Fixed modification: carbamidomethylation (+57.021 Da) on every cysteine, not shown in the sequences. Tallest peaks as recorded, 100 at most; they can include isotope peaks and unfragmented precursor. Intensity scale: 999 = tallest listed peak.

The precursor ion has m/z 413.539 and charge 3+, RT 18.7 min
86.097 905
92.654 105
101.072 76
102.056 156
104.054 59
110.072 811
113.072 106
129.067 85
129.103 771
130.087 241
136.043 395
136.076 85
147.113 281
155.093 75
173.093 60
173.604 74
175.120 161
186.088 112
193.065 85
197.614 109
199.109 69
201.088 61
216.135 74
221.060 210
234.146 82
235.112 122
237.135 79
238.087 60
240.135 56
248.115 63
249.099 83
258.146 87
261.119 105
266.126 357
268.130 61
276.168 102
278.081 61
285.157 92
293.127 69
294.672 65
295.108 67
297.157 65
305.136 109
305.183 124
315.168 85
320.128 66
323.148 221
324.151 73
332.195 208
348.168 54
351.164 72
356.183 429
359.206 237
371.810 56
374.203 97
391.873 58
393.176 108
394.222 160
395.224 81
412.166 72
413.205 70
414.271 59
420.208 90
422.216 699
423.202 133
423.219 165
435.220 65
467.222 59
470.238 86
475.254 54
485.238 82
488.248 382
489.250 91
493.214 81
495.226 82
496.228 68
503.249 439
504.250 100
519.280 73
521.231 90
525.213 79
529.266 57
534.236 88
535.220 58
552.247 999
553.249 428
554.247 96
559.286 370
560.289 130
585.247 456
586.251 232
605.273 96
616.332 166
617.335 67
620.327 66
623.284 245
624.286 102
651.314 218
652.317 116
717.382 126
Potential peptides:
1. SSKAEIAEM(+15.99)TR: 0.99
PTMs: oxidation on M9
Molecular formula: C49H87N15O20S
Explained intensity: 36%
Source protein: Keratin, type II cytoskeletal 8-like (LOC115583920, A0A671XHD7)
Organism: Sparus aurata
Marked peaks:
mz,ion
86.10,imm. L/I
102.06,imm. E
104.05,imm. M
175.12,y1
276.17,y2
285.16,b3-H2O
359.21,y3-CH4SO
374.20,b4
423.20,y3
475.25,a5
485.24,b5-H2O
488.25,y4-CH4SO
489.25,y4-CH4SO isotope
503.25,b5
504.25,b5 isotope
534.24,y4-H2O
535.22,y4-NH3
552.25,y4
553.25,y4 isotope
554.25,y4 2nd isotope
559.29,y5-CH4SO
560.29,y5-CH4SO isotope
605.27,y5-H2O
616.33,b6
617.34,b6 isotope
623.28,y5
624.29,y5 isotope

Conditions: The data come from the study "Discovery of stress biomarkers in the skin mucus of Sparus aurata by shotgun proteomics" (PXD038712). Sample: Sparus aurata. Conditions of this sample: material: skin mucus; treatment: hypoxia. Digested with trypsin. MS used: Q Exactive.